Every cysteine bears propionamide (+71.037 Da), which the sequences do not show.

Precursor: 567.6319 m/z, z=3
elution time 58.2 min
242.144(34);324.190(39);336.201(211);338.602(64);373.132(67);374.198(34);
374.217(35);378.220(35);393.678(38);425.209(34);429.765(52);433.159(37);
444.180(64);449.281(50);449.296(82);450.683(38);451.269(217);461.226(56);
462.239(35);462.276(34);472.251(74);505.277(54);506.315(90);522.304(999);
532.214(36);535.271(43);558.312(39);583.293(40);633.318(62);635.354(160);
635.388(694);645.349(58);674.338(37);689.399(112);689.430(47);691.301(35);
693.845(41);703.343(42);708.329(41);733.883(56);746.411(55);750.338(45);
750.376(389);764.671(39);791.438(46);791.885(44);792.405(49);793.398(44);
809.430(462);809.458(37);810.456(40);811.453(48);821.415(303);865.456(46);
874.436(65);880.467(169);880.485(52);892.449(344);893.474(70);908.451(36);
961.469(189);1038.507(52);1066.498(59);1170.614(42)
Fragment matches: {"y3": 451.269, "y4": 522.304, "y5": 635.388, "y6": 809.430, "y7": 880.467, "b3": 336.201, "b4": 449.281, "b5": 506.315, "b6": 635.354, "b7": 750.376, "b8": 821.415, "b9": 892.449, "b10": 1066.498, "y4-NH3": 505.277, "y6-NH3": 792.405, "y12-H2O^2": 674.338, "b9-H2O": 874.436, "a10": 1038.507, "int GEDA": 373.132}
Interpretation: VHVIGEDAACIAYIR (confident, 99%)
Modified residues: only the fixed ones
Calculated monoisotopic mass: 1699.8716 Da
Error: +1.3 ppm
Measured neutral mass: 1699.874 Da
Peptide ends: one end was not made by the enzyme
Stretches of unproven order: V1-V3, Y13-R15

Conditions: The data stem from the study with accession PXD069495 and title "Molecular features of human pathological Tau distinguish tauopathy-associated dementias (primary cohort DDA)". Taxon: Homo sapiens. Enzymatic digestion was performed using trypsin. The data come from timsTOF Pro.